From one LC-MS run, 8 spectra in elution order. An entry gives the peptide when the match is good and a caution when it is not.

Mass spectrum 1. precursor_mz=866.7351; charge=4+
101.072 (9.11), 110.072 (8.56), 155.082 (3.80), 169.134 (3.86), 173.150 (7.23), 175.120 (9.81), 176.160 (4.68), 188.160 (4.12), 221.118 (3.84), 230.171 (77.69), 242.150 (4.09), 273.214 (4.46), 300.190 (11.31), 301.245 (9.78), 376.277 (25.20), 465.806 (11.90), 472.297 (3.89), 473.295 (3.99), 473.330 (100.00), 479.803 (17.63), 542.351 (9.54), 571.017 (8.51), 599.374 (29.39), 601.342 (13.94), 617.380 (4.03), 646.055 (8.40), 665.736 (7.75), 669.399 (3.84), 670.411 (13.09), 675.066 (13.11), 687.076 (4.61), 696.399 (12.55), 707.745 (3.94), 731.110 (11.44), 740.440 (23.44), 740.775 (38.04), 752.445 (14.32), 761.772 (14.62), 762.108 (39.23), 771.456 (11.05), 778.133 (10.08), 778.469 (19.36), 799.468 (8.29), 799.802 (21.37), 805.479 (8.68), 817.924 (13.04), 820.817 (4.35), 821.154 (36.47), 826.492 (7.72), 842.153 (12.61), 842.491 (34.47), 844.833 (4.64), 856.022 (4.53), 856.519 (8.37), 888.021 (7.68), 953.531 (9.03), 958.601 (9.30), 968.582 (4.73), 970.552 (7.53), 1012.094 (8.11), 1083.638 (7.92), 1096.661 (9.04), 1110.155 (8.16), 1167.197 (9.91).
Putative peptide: [TMT6plex]-ELEK[TMT6plex]PM[Oxidation]QSK[TMT6plex]PQSPVIQATAGS[Phospho]PK[TMT6plex]
How sure: almost certain, 99%
Molecular formula: C138[13C]16H260N33[15N]4O47PS
Bonds covered: 10 of 22
Protein match: Brefeldin A-inhibited guanine nucleotide-exchange protein 2 (Arfgef2, A2A5R2)
Neutral mass: 3462.911 Da
Peaks accounted for:
m/z 376.277: y1
m/z 473.330: y2
m/z 472.297: b2
m/z 601.342: b3
m/z 958.601: b4
m/z 479.803: b4 2+
m/z 888.021: b9 2+
m/z 696.399: b12 3+
m/z 761.772: b14 3+
m/z 799.468: b15 3+
m/z 842.153: b16 3+
m/z 542.351: y3-H3PO4
m/z 599.374: y4-H3PO4
m/z 300.190: y4-H3PO4 2+
m/z 670.411: y5-H3PO4
m/z 771.456: y6-H3PO4
m/z 842.491: y7-H3PO4
m/z 970.552: y8-H3PO4
m/z 1083.638: y9-H3PO4
m/z 101.072: imm(Q)
m/z 230.171: whole tag
m/z 762.108: b14 3+ iso1
m/z 799.802: b15 3+ iso1

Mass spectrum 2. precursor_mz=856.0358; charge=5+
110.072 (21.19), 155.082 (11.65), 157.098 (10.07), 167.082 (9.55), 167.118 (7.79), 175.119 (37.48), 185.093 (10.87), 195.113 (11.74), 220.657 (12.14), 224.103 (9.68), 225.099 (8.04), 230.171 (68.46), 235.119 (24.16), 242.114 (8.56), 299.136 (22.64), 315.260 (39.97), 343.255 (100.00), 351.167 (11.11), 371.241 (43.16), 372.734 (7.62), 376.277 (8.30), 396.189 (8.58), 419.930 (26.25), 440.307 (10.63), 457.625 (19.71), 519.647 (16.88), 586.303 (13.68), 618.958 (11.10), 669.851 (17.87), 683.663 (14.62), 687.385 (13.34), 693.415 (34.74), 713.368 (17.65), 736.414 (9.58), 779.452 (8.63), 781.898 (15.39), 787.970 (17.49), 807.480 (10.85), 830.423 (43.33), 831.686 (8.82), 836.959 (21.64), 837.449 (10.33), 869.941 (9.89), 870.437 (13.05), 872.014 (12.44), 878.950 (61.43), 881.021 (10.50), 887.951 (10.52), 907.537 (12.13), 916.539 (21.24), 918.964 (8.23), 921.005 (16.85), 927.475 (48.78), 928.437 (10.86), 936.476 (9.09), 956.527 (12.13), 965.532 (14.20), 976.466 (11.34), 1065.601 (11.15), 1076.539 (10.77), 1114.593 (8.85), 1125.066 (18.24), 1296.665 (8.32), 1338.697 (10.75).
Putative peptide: [TMT6plex]-LPPSS[Phospho]PQK[TMT6plex]LADVSAPSGGPPPPHSPYSGPPSRGS[Phospho]PVR
How sure: about even, 50%
Also possible: [TMT6plex]-LPPS[Phospho]SPQK[TMT6plex]LADVSAPSGGPPPPHSPYSGPPSRGS[Phospho]PVR (less likely, 20%); [TMT6plex]-LPPSS[Phospho]PQK[TMT6plex]LADVSAPSGGPPPPHSPYSGPPS[Phospho]RGSPVR (less likely, 10%); [TMT6plex]-LPPSS[Phospho]PQK[TMT6plex]LADVSAPSGGPPPPHSPYS[Phospho]GPPSRGSPVR (less likely, 10%)
Protein match: SRC kinase signaling inhibitor 1 (Srcin1, Q9QWI6)
Neutral mass: 4275.143 Da
Peaks accounted for, assuming the first:
m/z 175.119: y1
m/z 371.241: y3
m/z 618.958: y17 3+
m/z 976.466: y18 2+
m/z 683.663: y19 3+
m/z 343.255: b1
m/z 440.307: b2
m/z 687.385: b8 2+
m/z 779.452: b10 2+
m/z 836.959: b11 2+
m/z 965.532: b14 2+
m/z 1114.593: b18 2+
m/z 1338.697: y13-H3PO4
m/z 669.851: y13-H3PO4 2+
m/z 713.368: y14-H3PO4 2+
m/z 781.898: y15-H3PO4 2+
m/z 830.423: y16-H3PO4 2+
m/z 878.950: y17-H3PO4 2+
m/z 927.475: y18-H3PO4 2+
m/z 1076.539: y22-H3PO4 2+
m/z 1125.066: y23-H3PO4 2+
m/z 693.415: b5-H3PO4
m/z 870.437: b6-H2O
m/z 787.970: b11-H3PO4 2+
m/z 881.021: b13-H3PO4 2+
m/z 921.005: b13-H2O 2+
m/z 916.539: b14-H3PO4 2+
m/z 956.527: b14-H2O 2+
m/z 1065.601: b18-H3PO4 2+
m/z 315.260: a1
m/z 155.082: int. GP
m/z 157.098: int. PS-CO
m/z 167.082: int. PS-H2O
m/z 167.118: int. PP-CO
m/z 185.093: int. PS
m/z 195.113: int. PP
m/z 224.103: int. PSG-H2O
m/z 225.099: int. HS
m/z 235.119: int. PH
m/z 242.114: int. PSG
m/z 299.136: int. PSGG
m/z 396.189: int. PSGGP
m/z 110.072: imm(H)
m/z 230.171: whole tag

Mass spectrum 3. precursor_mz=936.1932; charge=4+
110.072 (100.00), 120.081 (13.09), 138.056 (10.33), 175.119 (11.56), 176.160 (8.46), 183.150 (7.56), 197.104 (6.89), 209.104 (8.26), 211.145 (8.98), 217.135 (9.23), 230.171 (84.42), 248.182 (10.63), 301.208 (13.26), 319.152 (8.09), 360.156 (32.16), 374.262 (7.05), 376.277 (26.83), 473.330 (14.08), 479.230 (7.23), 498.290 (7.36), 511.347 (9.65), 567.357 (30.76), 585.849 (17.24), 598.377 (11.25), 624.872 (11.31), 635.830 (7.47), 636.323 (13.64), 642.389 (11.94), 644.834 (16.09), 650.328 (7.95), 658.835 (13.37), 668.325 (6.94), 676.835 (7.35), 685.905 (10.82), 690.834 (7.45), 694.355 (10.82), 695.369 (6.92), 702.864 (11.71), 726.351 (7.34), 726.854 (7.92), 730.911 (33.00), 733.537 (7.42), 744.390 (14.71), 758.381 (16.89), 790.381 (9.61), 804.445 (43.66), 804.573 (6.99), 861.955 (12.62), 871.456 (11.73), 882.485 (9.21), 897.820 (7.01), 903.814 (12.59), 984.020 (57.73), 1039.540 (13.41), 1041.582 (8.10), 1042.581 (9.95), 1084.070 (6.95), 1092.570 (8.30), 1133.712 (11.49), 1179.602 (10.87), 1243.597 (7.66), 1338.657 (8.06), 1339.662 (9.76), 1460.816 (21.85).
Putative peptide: [TMT6plex]-M[Oxidation]GQAGS[Phospho]TISNS[Phospho]HAQPFDFPDDSQNAK[TMT6plex]K[TMT6plex]
How sure: less likely, 25%
Also possible: [TMT6plex]-M[Oxidation]GQAGS[Phospho]TIS[Phospho]NSHAQPFDFPDDSQNAK[TMT6plex]K[TMT6plex] (less likely, 20%); [TMT6plex]-M[Oxidation]GQAGS[Phospho]T[Phospho]ISNSHAQPFDFPDDSQNAK[TMT6plex]K[TMT6plex] (less likely, 15%); [TMT6plex]-M[Oxidation]GQAGST[Phospho]ISNS[Phospho]HAQPFDFPDDSQNAK[TMT6plex]K[TMT6plex] (less likely, 10%)
Neutral mass: 3740.744 Da
Peaks accounted for, assuming the first:
m/z 376.277: y1
m/z 733.537: y2
m/z 804.573: y3
m/z 1133.712: y6
m/z 567.357: y6 2+
m/z 624.872: y7 2+
m/z 1460.816: y9
m/z 730.911: y9 2+
m/z 804.445: y10 2+
m/z 861.955: y11 2+
m/z 984.020: y13 2+
m/z 1039.540: y14-NH3 2+
m/z 498.290: b3-CH4SO
m/z 360.156: int. PFD
m/z 110.072: imm(H)
m/z 120.081: imm(F)
m/z 230.171: whole tag

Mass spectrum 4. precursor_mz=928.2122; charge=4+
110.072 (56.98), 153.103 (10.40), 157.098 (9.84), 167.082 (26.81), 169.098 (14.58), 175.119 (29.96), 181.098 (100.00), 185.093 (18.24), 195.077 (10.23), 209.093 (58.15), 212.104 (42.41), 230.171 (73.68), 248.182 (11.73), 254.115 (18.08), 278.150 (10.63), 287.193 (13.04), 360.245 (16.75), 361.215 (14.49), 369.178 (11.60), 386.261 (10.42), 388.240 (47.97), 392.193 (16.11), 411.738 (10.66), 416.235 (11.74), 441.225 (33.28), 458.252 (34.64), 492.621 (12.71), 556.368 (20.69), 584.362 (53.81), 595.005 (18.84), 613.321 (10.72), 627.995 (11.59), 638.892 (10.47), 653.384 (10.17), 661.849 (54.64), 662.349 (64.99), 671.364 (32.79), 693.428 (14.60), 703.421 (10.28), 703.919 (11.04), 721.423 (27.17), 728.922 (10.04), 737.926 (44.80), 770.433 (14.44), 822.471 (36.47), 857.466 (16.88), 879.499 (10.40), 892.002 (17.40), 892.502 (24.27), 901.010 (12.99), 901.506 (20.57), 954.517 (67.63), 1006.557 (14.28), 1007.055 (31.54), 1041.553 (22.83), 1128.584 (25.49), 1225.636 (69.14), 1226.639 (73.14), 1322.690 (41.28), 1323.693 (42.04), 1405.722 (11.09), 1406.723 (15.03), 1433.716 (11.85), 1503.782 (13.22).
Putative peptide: [TMT6plex]-GTPVHTPK[TMT6plex]ES[Phospho]PAGTPNPT[Phospho]PPSSPSVGGVPWR
How sure: highly likely, 90%
Molecular formula: C153[13C]8H253N41[15N]2O53P2
Bonds covered: 17 of 30
Protein match: Serine/threonine-protein kinase BRSK2 (Brsk2, Q69Z98)
Neutral mass: 3708.820 Da
Peaks accounted for:
m/z 175.119: y1
m/z 458.252: y3
m/z 671.364: y6
m/z 770.433: y7
m/z 857.466: y8
m/z 954.517: y9
m/z 1041.553: y10
m/z 1128.584: y11
m/z 1225.636: y12
m/z 613.321: y12 2+
m/z 1322.690: y13
m/z 661.849: y13 2+
m/z 287.193: b1
m/z 388.240: b2
m/z 584.362: b4
m/z 721.423: b5
m/z 361.215: b5 2+
m/z 822.471: b6
m/z 411.738: b6 2+
m/z 638.892: b8 2+
m/z 703.421: b9 2+
m/z 441.225: y3-NH3
m/z 1405.722: y14-H3PO4
m/z 901.506: b7-H2O
m/z 737.926: b10-H3PO4 2+
m/z 901.010: b14-H3PO4 2+
m/z 1006.557: b16-H3PO4 2+
m/z 360.245: a2
m/z 556.368: a4
m/z 693.428: a5
m/z 157.098: int. VG
m/z 167.082: int. PS-H2O
m/z 169.098: int. PA
m/z 185.093: int. PS
m/z 212.104: int. PN
m/z 369.178: int. PPSS
m/z 110.072: imm(H)
m/z 230.171: whole tag
m/z 662.349: y13 2+ iso1
m/z 703.919: b9 2+ iso1
m/z 1007.055: b16-H3PO4 2+ iso1
m/z 1226.639: y12 iso1
m/z 1323.693: y13 iso1
m/z 1406.723: y14-H3PO4 iso1

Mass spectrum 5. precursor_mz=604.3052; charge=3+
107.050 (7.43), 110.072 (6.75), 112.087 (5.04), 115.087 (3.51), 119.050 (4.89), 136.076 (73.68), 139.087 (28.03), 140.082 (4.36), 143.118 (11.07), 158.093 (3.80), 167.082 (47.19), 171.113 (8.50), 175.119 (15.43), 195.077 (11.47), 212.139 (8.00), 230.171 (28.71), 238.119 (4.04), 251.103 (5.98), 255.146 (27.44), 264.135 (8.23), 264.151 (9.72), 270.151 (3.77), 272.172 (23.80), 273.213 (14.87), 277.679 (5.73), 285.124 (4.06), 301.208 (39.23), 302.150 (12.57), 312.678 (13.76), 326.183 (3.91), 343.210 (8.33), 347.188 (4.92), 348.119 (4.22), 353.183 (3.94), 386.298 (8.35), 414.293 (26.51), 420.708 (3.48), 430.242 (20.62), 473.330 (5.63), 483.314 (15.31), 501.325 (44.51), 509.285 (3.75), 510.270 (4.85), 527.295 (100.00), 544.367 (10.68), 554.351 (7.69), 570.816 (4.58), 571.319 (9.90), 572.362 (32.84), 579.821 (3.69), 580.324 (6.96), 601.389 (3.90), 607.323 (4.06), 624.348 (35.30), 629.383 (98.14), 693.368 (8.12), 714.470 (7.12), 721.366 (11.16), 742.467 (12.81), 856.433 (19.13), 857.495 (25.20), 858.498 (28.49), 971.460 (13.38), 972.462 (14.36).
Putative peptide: [TMT6plex]-ALSAGLDYS[Phospho]PPSAPR
How sure: almost certain, 99%
Molecular formula: C74[13C]4H125N19[15N]O27P
Bonds covered: 13 of 14
Protein match: Ataxin-1 (Atxn1, P54254)
Neutral mass: 1809.894 Da
Peaks accounted for:
m/z 175.119: y1
m/z 272.172: y2
m/z 343.210: y3
m/z 430.242: y4
m/z 527.295: y5
m/z 264.151: y5 2+
m/z 624.348: y6
m/z 312.678: y6 2+
m/z 301.208: b1
m/z 414.293: b2
m/z 501.325: b3
m/z 572.362: b4
m/z 629.383: b5
m/z 742.467: b6
m/z 857.495: b7
m/z 158.093: y1-NH3
m/z 255.146: y2-NH3
m/z 326.183: y3-NH3
m/z 509.285: y5-H2O
m/z 510.270: y5-NH3
m/z 607.323: y6-NH3
m/z 693.368: y7-H3PO4
m/z 347.188: y7-H3PO4 2+
m/z 856.433: y8-H3PO4
m/z 971.460: y9-H3PO4
m/z 483.314: b3-H2O
m/z 554.351: b4-H2O
m/z 273.213: a1
m/z 386.298: a2
m/z 473.330: a3
m/z 544.367: a4
m/z 601.389: a5
m/z 714.470: a6
m/z 143.118: int. GL-CO
m/z 171.113: int. GL
m/z 353.183: int. PPSA
m/z 112.087: imm(R-NH3)
m/z 136.076: imm(Y)
m/z 230.171: whole tag
m/z 972.462: y9-H3PO4 iso1

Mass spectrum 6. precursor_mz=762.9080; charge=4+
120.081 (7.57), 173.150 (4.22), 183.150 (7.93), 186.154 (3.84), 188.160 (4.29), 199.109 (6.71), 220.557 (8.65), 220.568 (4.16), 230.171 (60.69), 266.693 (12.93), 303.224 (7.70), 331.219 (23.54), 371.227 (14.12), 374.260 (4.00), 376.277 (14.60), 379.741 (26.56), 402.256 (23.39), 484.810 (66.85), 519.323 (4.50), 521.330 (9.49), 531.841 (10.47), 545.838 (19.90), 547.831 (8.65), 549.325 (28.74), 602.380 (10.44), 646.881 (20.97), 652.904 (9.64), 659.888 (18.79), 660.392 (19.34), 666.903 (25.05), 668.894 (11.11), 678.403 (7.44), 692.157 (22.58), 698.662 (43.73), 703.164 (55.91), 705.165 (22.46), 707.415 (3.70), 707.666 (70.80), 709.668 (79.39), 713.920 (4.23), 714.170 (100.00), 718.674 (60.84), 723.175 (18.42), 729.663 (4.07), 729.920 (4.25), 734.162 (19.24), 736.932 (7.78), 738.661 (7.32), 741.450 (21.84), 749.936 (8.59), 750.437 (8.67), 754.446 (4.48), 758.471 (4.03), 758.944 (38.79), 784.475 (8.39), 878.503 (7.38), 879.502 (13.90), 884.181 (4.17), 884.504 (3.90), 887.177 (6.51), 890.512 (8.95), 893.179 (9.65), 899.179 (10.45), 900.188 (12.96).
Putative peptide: [TMT6plex]-TAFPSK[TMT6plex]LETT[Phospho]PTTS[Phospho]PLPERK[TMT6plex]
How sure: more likely than not, 75%
Also possible: [TMT6plex]-TAFPSK[TMT6plex]LET[Phospho]TPTTS[Phospho]PLPERK[TMT6plex] (less likely, 15%)
Protein match: Leucine-rich repeat-containing protein 7 (Lrrc7, Q80TE7)
Neutral mass: 3047.603 Da
Peaks accounted for, assuming the first:
m/z 376.277: y1
m/z 266.693: y2 2+
m/z 758.471: y4
m/z 379.741: y4 2+
m/z 484.810: y6 2+
m/z 331.219: b1
m/z 402.256: b2
m/z 549.325: b3
m/z 545.838: b6 2+
m/z 602.380: b7 2+
m/z 666.903: b8 2+
m/z 741.450: y4-NH3
m/z 371.227: y4-NH3 2+
m/z 519.323: y7-H3PO4 2+
m/z 668.894: y10-H3PO4 2+
m/z 758.944: b10-H3PO4 2+
m/z 303.224: a1
m/z 374.260: a2
m/z 521.330: a3
m/z 784.475: int. PSK[TMT6plex]LE
m/z 120.081: imm(F)
m/z 230.171: whole tag

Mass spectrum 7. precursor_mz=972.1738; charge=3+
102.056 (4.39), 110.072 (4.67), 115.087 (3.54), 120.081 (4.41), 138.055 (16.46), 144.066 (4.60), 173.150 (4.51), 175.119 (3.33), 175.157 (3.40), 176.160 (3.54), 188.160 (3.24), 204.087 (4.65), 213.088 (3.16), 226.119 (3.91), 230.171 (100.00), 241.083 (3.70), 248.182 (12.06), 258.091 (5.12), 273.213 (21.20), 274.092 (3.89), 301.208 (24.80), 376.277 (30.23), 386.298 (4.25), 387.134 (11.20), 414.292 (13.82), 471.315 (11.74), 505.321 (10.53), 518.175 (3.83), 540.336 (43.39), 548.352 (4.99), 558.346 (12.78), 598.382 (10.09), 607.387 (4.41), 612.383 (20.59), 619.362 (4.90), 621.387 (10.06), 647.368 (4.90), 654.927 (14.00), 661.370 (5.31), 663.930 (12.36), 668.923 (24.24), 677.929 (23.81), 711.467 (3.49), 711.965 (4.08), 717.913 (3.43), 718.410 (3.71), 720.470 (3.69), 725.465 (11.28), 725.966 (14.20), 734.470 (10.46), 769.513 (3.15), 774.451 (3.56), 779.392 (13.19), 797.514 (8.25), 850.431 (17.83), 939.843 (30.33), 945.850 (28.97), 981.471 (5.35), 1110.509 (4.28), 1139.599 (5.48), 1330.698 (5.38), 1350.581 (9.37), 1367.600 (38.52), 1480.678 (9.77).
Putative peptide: [TMT6plex]-ALGSPT[Phospho]K[TMT6plex]QLLPC[Carbamidomethyl]EMAC[Carbamidomethyl]NEK[TMT6plex]
How sure: more likely than not, 65%
Also possible: [TMT6plex]-ALGS[Phospho]PTK[TMT6plex]QLLPC[Carbamidomethyl]EMAC[Carbamidomethyl]NEK[TMT6plex] (less likely, 35%)
Protein match: N-acetylneuraminate-9-phosphate synthase (Nans, Q99J77)
Neutral mass: 2913.500 Da
Peaks accounted for, assuming the first:
m/z 376.277: y1
m/z 505.321: y2
m/z 619.362: y3
m/z 779.392: y4
m/z 850.431: y5
m/z 981.471: y6
m/z 1110.509: y7
m/z 1367.600: y9
m/z 1480.678: y10
m/z 301.208: b1
m/z 414.292: b2
m/z 471.315: b3
m/z 558.346: b4
m/z 661.370: b8 2+
m/z 717.913: b9 2+
m/z 774.451: b10 2+
m/z 1350.581: y9-NH3
m/z 540.336: b4-H2O
m/z 548.352: b7-H3PO4 2+
m/z 612.383: b8-H3PO4 2+
m/z 668.923: b9-H3PO4 2+
m/z 725.465: b10-H3PO4 2+
m/z 273.213: a1
m/z 386.298: a2
m/z 258.091: int. PC[Carbamidomethyl]
m/z 387.134: int. PC[Carbamidomethyl]E
m/z 518.175: int. PC[Carbamidomethyl]EM
m/z 102.056: imm(E)
m/z 230.171: whole tag
m/z 718.410: b9 2+ iso1
m/z 725.966: b10-H3PO4 2+ iso1

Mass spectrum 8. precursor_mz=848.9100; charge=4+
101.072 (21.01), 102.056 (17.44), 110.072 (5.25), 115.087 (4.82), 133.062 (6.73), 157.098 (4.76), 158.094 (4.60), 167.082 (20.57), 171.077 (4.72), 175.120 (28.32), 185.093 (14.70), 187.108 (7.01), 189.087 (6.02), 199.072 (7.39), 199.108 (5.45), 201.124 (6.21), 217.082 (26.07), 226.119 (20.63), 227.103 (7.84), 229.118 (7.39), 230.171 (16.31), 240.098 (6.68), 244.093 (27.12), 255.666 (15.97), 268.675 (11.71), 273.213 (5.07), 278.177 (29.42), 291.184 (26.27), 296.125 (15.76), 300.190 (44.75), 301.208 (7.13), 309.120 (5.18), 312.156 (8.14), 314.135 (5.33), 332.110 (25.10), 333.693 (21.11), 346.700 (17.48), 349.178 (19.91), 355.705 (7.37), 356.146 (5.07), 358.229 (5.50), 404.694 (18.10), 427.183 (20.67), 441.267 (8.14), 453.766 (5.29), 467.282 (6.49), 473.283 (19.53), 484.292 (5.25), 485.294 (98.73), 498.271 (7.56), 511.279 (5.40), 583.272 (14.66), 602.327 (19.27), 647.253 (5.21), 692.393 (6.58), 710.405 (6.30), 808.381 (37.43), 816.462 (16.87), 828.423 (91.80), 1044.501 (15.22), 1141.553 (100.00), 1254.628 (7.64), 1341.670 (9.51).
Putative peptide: [TMT6plex]-ATT[Phospho]PQLTDVSEDLDQQSLPSEPEEALNR
How sure: about even, 60%
Also possible: [TMT6plex]-AT[Phospho]TPQLTDVSEDLDQQSLPSEPEEALNR (less likely, 30%)
Protein match: Reticulophagy regulator 2 (Retreg2, Q6NS82)
Neutral mass: 3391.611 Da
Peaks accounted for, assuming the first:
m/z 175.120: y1
m/z 473.283: y4
m/z 602.327: y5
m/z 828.423: y7
m/z 1044.501: y9
m/z 1141.553: y10
m/z 1254.628: y11
m/z 1341.670: y12
m/z 301.208: b1
m/z 583.272: b3
m/z 808.381: b5
m/z 158.094: y1-NH3
m/z 485.294: b3-H3PO4
m/z 710.405: b5-H3PO4
m/z 273.213: a1
m/z 157.098: int. PS-CO
m/z 167.082: int. PS-H2O
m/z 185.093: int. PS
m/z 187.108: int. VS
m/z 189.087: int. TD-CO
m/z 199.072: int. TD-H2O
m/z 199.108: int. EP-CO
m/z 201.124: int. SL
m/z 217.082: int. TD
m/z 226.119: int. PQ
m/z 227.103: int. EP
m/z 229.118: int. DL
m/z 244.093: int. DQ
m/z 296.125: int. PSE-H2O
m/z 314.135: int. PSE
m/z 332.110: int. SED
m/z 356.146: int. EPE
m/z 427.183: int. PEEA
m/z 101.072: imm(Q)
m/z 102.056: imm(E)
m/z 230.171: whole tag

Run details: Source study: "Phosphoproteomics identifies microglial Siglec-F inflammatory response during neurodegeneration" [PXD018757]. Sample organism: Mus musculus. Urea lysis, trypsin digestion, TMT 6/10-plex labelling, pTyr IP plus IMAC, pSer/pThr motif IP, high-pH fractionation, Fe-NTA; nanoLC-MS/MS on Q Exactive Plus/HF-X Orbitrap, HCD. The digestion used trypsin. Fragmentation used: HCD.